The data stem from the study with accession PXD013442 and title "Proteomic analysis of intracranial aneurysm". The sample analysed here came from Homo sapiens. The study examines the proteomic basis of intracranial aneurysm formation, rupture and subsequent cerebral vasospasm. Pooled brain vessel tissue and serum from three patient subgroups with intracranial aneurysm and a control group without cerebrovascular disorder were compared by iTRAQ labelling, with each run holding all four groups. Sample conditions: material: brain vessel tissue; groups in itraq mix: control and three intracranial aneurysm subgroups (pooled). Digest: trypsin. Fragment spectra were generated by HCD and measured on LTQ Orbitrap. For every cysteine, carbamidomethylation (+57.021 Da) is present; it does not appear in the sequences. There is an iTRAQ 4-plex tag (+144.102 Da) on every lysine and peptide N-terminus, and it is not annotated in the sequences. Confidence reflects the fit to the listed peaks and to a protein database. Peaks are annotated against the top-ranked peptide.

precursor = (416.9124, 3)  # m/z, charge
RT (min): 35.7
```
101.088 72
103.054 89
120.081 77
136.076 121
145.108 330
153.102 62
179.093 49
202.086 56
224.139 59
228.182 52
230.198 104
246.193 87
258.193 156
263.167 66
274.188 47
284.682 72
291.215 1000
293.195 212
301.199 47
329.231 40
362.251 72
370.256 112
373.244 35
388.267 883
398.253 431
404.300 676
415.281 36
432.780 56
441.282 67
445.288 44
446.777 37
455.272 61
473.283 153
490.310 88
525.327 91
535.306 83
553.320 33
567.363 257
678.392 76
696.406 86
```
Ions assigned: 291.215 y1 +K, 404.300 y2 +L, 567.363 y3 +Y, 696.406 y4 +E, 258.193 b1 +L, 329.231 b2 +A, 553.320 b4 +SH, 274.188 y1-NH3, 678.392 y4-H2O, 398.253 b3-H2O, 535.306 b4-H2O, 230.198 a1, 388.267 a3, 525.327 a4, 136.076 immonium Y, 145.108 intact tag
First choice: LASHEYLK
Probability correct: 99%
Elemental formula: C52[13C]6H93N13[15N]2O15 | Calculated mass: 1247.7118 Da | Error: +2.9 ppm | Share of listed intensity explained: 71% | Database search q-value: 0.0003 | Protein match: Lactadherin (MFGE8, Q08431) | Position in protein: 149-156 | Protein's organism: Homo sapiens | Stretches of unproven order: S3-H4